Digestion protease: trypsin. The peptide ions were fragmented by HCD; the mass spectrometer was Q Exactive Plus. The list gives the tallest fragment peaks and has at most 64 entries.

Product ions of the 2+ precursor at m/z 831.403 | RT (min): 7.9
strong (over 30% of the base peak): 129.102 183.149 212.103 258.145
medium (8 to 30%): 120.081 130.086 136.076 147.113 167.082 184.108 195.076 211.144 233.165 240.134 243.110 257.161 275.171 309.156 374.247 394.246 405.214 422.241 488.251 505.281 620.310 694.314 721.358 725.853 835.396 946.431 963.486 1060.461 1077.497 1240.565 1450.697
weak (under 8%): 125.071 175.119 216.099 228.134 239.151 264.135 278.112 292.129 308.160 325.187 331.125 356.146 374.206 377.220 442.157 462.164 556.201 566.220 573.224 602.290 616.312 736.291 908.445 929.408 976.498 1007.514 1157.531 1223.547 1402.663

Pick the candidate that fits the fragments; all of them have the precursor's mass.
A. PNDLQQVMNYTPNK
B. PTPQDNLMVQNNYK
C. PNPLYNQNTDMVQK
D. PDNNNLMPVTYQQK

Answer: C, PNPLYNQNTDMVQK.

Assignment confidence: confident
Fragment annotation:
ion	m/z
y1-H2O	129.10
y1-NH3	130.09
imm(Y)	136.08
y1	147.11
PL-CO internal	183.15
a2	184.11
b2-NH3	195.08
PL internal	211.14
b2	212.10
NT internal	216.10
VQ internal	228.13
NQ internal	243.11
y2-H2O	257.16
y2-NH3	258.15
y2	275.17
YN internal	278.11
b3-NH3	292.13
b3	309.16
NPL internal	325.19
NTD internal	331.13
PLY internal	374.21
a4	394.25
b4-NH3	405.21
b4	422.24
NTDM internal	462.16
y4-NH3	488.25
y4	505.28
y5-H2O	602.29
PLYNQ internal	616.31
y5	620.31
y6	721.36
y12 2+	725.85
y7	835.40
y8-NH3	946.43
y9	1077.50
b10	1157.53
y10-NH3	1223.55
y10	1240.57
y12	1450.70